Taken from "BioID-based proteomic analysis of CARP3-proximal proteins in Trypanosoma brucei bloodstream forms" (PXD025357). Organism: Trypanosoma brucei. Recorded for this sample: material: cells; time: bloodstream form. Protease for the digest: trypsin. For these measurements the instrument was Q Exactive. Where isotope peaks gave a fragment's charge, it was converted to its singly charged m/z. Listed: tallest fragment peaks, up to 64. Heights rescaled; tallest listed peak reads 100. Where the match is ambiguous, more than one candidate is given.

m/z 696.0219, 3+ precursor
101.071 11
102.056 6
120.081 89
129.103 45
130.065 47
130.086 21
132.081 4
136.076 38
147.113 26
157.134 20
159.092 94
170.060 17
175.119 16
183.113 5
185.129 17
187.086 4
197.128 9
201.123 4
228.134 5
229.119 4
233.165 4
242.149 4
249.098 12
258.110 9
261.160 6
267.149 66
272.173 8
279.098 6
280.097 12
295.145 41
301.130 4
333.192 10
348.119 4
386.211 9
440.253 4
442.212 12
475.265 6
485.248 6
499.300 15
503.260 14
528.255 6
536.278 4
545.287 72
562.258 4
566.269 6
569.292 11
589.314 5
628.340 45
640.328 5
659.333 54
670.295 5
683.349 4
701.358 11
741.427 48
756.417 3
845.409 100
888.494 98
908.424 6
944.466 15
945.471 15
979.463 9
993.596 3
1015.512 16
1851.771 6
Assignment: LAGGGFPTLQEAVWNPC[+57.0215]IR
Est. probability: 0.99
Chemical formula: C94H144N26O26S | Precursor error: -1.3 ppm | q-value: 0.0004 | Species: Trypanosoma brucei | Precursor neutral mass: 2085.044 Da | Stretches of unproven order: L1-A2, G4-F6, P7-T8, L9-E11, P16-I18
Fragment ions:
m/z 175.12: y1
m/z 545.29: y4
m/z 659.33: y5
m/z 845.41: y6
m/z 944.47: y7
m/z 1015.51: y8
m/z 185.13: b2
m/z 242.15: b3
m/z 503.26: b6
m/z 701.36: b8
m/z 528.26: y4-NH3
m/z 485.25: b6-H2O
m/z 683.35: b8-H2O
m/z 157.13: a2
m/z 475.27: a6
m/z 258.11: int. QE
m/z 301.13: int. WN
m/z 440.25: int. PTLQ
m/z 569.29: int. PTLQE
m/z 640.33: int. PTLQEA
m/z 101.07: Q immonium
m/z 102.06: E immonium
m/z 120.08: F immonium
m/z 159.09: W immonium
m/z 945.47: y7 isotope